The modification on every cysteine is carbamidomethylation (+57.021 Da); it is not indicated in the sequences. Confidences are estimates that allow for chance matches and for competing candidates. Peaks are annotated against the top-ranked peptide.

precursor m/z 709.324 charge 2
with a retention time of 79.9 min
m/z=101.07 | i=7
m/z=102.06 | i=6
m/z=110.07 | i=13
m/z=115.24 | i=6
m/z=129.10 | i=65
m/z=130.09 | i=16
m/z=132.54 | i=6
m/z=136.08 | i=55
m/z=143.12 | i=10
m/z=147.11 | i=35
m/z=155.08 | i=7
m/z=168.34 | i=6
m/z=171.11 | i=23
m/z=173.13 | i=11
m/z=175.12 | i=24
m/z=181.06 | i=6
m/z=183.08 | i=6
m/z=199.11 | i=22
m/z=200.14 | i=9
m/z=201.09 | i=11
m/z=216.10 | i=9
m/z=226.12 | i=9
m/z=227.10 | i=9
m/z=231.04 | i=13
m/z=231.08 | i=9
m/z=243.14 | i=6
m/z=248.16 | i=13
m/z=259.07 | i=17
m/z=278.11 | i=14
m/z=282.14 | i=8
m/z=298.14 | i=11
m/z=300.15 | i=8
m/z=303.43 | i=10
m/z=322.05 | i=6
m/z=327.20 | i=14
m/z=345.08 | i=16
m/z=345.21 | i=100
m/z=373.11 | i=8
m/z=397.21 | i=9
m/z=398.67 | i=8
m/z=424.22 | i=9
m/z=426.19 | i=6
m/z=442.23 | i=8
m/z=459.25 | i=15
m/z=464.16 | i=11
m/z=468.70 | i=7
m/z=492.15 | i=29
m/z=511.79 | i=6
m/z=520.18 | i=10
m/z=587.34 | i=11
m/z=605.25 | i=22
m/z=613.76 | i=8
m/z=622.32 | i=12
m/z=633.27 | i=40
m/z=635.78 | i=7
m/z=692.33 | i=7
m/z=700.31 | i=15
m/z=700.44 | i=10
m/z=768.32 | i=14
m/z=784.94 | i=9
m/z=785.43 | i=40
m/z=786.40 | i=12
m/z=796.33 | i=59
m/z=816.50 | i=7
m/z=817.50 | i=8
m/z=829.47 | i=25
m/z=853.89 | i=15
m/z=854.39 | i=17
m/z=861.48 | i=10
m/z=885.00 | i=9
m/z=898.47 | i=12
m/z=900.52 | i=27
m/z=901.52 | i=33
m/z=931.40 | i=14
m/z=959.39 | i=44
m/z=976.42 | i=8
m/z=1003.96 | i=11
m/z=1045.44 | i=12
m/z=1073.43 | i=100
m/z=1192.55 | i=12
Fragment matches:
ion	m/z
y1-H2O	129.10
y1-NH3	130.09
imm(Y)	136.08
y1	147.11
PT-CO internal	171.11
PT internal	199.11
a2	231.08
y2	248.16
b2	259.07
YN internal	278.11
y3-H2O	327.20
y3	345.21
b3	373.11
y4-NH3	442.23
y4	459.25
b4	520.18
y5	622.32
b5	633.27
precursor-H2O++	700.31
b6	796.33
y7	898.47
a7	931.40
b7	959.39
a8	1045.44
b8	1073.43
Assignment: M(+15.99)E(-18.01)NFIYYNPTK
Match confidence: highly likely
Next best: none
Chemical formula: C66H92N14O19S
Intensity explained: 53%
Residues whose order the peaks leave open: M1-E2

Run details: The sample analysed here came from Bacillus atrophaeus ATCC 9372. Shotgun proteomics was used to catalogue the proteome of Bacillus atrophaeus spores, a biological indicator used to test decontamination procedures. Four spore protein samples were analysed. Conditions of this sample: strain: ATCC 9372; material: spores; extract: SDS-PAGE single band, trypsin digest. The sample was digested using trypsin. These spectra were measured on Q Exactive HF.